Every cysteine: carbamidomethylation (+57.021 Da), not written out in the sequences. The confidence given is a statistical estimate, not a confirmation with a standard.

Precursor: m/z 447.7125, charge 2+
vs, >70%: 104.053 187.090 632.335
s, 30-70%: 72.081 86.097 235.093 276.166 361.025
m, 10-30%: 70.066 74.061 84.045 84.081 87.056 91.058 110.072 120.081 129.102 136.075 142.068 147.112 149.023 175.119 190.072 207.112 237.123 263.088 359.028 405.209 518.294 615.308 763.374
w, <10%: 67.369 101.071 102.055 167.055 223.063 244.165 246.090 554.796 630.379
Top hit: MMNLETR (0.99)
Modified residues: none
Monoisotopic mass: 893.4099 Da
Error: +0.6 ppm
Bonds covered: 6 of 6
Protein match: Pyrophosphate--fructose 6-phosphate 1-phosphotransferase (TGGT1_226960, A0A125YKV5)
Position in protein: 525-531
Identified fragments: Imm-T (74.061); Imm-E-H2O (84.045); Imm-L/I (86.097); Imm-N (87.056); Imm-E (102.055); Imm-M (104.053); y1+ (175.119); a2+ (235.093); int(MN) (246.090); b2+ (263.088); y2+ (276.166); y3+ (405.209); y4+ (518.294); y5-NH3+ (615.308); y5+ (632.335); y6+ (763.374)

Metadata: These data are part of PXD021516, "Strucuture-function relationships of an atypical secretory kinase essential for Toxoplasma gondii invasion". Sampled organism(s): Toxoplasma gondii GT1. Digest: trypsin. Acquired on Q Exactive Plus.